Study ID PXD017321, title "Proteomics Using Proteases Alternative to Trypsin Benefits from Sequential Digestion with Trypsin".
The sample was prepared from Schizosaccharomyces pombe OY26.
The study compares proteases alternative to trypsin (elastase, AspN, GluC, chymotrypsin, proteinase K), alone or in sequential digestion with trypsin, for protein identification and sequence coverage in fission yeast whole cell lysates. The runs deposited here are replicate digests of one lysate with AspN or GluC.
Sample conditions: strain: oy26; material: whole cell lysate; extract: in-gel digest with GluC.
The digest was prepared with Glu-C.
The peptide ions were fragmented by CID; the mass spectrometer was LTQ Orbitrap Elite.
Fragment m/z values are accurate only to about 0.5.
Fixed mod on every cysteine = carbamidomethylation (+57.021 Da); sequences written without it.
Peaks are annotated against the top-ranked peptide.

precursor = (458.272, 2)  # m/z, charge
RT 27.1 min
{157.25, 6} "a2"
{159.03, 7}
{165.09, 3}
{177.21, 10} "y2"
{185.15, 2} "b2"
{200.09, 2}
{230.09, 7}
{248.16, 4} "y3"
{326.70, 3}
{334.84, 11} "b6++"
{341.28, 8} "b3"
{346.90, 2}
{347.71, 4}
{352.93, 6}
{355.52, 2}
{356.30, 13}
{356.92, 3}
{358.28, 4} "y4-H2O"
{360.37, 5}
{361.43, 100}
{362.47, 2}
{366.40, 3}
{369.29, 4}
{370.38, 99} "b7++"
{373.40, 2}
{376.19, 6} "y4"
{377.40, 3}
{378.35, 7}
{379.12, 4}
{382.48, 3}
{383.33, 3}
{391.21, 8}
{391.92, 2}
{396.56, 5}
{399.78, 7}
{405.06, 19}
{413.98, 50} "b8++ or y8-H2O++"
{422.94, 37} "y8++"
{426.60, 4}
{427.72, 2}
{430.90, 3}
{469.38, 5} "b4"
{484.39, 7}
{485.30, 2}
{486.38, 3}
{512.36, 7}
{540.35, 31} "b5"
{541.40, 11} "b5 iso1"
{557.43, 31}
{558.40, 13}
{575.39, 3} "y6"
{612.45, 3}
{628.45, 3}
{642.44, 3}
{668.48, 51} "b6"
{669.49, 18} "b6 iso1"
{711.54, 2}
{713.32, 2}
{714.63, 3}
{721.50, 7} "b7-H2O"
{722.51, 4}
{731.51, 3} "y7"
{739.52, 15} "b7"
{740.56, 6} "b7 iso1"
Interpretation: AIRQAKASA (0.99)
Modified residues: none; Theoretical neutral mass: 914.5298 Da; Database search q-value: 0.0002; Source protein: Large ribosomal subunit protein eL29 (rpl29, Q92366); Species: Schizosaccharomyces pombe; Order not shown by the fragments: S8-A9